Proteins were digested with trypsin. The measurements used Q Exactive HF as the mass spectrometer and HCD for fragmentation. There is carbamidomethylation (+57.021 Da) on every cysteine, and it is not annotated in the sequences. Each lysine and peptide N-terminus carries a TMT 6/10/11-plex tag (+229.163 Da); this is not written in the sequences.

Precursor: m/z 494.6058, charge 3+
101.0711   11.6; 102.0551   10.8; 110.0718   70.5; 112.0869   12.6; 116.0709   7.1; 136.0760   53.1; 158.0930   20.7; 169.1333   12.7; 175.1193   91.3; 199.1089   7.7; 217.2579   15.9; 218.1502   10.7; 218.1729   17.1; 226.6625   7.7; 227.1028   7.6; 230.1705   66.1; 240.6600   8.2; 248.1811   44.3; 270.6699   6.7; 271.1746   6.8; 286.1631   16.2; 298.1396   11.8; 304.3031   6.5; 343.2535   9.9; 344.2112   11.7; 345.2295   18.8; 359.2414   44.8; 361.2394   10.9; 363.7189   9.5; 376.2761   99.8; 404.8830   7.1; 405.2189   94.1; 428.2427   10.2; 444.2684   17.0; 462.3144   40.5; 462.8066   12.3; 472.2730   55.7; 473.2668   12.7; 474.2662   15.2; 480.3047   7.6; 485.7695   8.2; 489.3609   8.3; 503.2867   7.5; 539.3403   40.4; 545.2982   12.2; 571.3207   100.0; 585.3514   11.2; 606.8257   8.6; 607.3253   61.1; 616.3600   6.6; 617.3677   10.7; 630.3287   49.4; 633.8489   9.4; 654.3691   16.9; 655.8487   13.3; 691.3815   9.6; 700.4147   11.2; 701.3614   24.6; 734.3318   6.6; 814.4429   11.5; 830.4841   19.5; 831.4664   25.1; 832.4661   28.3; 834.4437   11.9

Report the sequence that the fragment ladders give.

With a charge of 3+, the precursor at m/z 494.6058 amounts to 1480.796 Da as a neutral molecule.

y ions, from the C-terminus, starting at water plus a proton (19.018):
y1 376.2761: +357.2583 = K(+229.16)
y2 539.3403: +163.0642 = Y
y3 654.3691: +115.0288 = D
Beyond the last y ion, up to the whole peptide (MH+): 827.43 = a stretch of undetermined residues

b series, reading in from the N-terminus, initial value a proton (1.007):
b1 344.2112: +343.2039 = N with the terminal +229.16
b2 472.2730: +128.0618 = Q
b3 585.3514: +113.0784 = L/I

From b 585.3514, y 654.3691 and the neutral mass: 243.09 = a gap that fits D + Q, or E + N, or G + W (order open)

These singly charged ions give only part of the sequence: NQL(243.09 Da)DYK. L stands for leucine or isoleucine, which have the same mass.

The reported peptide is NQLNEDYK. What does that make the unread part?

The gap of 243.09 is NE, calculated 243.086.
Peptide mass: 1480.793 Da (calculated).

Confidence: confident, 99%
Peak assignments:
y1	376.2761
y2	539.3403
y3	654.3691
b1	344.2112
b2	472.2730
b3	585.3514
Imm-Q	101.0711
Imm-E	102.0551
Imm-Y	136.0760
cleaved tag	230.1705